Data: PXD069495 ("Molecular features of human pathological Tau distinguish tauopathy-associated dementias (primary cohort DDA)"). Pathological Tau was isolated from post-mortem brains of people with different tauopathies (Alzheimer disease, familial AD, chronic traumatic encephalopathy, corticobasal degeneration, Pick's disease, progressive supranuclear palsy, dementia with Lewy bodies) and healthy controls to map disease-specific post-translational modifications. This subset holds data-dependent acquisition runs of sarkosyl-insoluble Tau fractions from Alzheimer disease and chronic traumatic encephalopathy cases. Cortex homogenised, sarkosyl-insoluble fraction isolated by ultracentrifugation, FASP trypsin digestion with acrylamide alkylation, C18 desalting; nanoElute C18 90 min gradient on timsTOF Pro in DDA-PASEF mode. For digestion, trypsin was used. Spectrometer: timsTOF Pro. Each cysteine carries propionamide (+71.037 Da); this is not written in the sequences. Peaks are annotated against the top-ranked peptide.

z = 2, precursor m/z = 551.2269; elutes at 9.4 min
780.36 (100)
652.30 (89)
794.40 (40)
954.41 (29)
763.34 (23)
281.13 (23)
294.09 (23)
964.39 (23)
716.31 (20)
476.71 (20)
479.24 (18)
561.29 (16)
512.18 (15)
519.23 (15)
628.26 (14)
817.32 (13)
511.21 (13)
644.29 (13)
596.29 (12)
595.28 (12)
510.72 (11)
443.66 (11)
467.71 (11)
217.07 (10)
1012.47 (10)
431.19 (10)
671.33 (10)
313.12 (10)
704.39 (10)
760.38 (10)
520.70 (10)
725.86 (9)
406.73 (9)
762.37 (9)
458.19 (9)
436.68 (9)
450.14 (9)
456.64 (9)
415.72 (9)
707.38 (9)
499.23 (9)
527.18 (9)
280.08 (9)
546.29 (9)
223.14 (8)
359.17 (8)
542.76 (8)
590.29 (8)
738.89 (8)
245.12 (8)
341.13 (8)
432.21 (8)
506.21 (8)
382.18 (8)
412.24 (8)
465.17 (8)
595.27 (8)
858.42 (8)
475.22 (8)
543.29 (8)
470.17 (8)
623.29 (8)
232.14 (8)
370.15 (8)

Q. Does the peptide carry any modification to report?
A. Yes. On the peptide: oxidation on M1.

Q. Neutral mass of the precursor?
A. Evaluating 2 × (m/z − 1.00728) gives 1100.439 Da.

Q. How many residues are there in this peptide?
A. 9 residues.

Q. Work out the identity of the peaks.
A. 294.09 [a2], 382.18 [y7-NH3^2], 450.14 [b3], 595.28 [y5], 652.30 [y6], 763.34 [y7-NH3], 780.36 [y7], 954.41 [y8]

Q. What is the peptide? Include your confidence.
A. M(ox)CQGGDFTR [confident]

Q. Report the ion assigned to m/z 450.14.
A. mz=450.14; ion=b3; description=the first 3 residues (MCQ), charge 1+